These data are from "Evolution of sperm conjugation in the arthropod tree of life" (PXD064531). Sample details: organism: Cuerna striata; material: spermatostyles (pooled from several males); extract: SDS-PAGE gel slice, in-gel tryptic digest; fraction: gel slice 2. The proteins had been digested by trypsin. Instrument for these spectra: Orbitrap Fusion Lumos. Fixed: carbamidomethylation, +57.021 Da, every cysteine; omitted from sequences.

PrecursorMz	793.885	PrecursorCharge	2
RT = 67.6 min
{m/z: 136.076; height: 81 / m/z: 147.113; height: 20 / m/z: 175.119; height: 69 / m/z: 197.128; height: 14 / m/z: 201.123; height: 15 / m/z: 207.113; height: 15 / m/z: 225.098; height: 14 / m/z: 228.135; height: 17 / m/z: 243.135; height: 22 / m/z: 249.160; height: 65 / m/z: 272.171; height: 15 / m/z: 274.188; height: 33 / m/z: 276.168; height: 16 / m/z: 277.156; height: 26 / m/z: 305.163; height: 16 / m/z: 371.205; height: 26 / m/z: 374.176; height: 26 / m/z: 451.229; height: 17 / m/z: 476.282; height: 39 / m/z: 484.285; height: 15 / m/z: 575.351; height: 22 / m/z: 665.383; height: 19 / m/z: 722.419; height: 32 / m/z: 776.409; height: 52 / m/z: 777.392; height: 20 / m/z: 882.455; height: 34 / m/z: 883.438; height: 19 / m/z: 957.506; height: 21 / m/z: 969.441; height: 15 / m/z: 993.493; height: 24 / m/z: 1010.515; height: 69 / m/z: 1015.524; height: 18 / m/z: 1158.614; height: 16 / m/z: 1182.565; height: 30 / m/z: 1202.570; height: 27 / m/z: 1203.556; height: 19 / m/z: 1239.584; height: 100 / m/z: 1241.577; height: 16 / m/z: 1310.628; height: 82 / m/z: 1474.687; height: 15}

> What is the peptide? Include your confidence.
1) IYAGGDQCFVTVTR (prob. 99%)

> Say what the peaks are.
{"y(11)+": 1239.584, "y(12)+": 1310.628, "Y immonium": 136.076, "y(1)+": 175.119, "y(8)+": 1010.515, "a(2)+": 249.160, "y(4)+": 476.282, "y(7)+": 882.455, "y(6)+": 722.419, "y(10)+": 1182.565, "b(2)+": 277.156, "y(8)-NH3+": 993.493, "y(5)+": 575.351, "y(2)+": 276.168, "int. VT": 201.123}

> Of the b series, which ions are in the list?
b2.

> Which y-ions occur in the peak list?
y1, y2, y4, y5, y6, y7, y8, y10, y11 and y12.

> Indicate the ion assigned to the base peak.
The ion at m/z 1239.584 is y(11)+, corresponding to the last 11 residues (GGDQCFVTVTR), charge 1+.

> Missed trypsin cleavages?
Missed cleavages: none.